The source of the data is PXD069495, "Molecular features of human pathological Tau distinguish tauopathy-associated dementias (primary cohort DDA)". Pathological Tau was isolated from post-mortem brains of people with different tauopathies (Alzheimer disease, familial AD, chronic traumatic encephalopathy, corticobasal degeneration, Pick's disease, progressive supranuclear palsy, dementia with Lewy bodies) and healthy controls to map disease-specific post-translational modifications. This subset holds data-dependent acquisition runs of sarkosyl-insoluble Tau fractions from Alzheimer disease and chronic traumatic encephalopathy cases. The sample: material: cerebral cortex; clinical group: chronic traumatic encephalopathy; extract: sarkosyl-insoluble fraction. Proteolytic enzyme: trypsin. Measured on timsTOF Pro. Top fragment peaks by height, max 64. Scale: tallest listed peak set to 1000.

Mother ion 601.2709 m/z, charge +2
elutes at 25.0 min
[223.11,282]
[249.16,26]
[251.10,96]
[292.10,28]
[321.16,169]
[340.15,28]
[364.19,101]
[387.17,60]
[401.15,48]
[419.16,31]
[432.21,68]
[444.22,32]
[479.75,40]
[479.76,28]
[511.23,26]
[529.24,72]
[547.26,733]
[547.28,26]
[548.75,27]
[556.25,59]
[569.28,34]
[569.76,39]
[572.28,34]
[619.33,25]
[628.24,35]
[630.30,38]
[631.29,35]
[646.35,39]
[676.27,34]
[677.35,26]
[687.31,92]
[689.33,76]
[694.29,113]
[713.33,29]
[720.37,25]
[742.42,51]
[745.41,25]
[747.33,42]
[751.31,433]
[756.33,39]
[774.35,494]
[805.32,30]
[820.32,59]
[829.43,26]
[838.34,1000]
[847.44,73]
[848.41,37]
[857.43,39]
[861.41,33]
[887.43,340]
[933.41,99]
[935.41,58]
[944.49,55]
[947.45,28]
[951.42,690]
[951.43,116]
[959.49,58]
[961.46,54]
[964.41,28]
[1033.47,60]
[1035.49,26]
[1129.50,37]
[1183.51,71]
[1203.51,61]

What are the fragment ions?
| m/z | ion |
|---|---|
| 223.11 | a2 |
| 251.10 | b2 |
| 292.10 | internal-SGM[+15.9949] |
| 321.16 | y2 |
| 364.19 | b3 |
| 401.15 | internal-PEC[+71.0371] |
| 529.24 | y4-H2O |
| 547.26 | y4 |
| 548.75 | y9-H2O^2 |
| 676.27 | y5-H2O |
| 687.31 | y6-CH4SO |
| 694.29 | y5 |
| 751.31 | y6 |
| 774.35 | y7-CH4SO |
| 820.32 | y7-H2O |
| 838.34 | y7 |
| 887.43 | y8-CH4SO |
| 933.41 | y8-H2O |
| 951.43 | y8 |

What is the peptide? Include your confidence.
1) SYLSGM[+15.9949]PEC[+71.0371]K	confident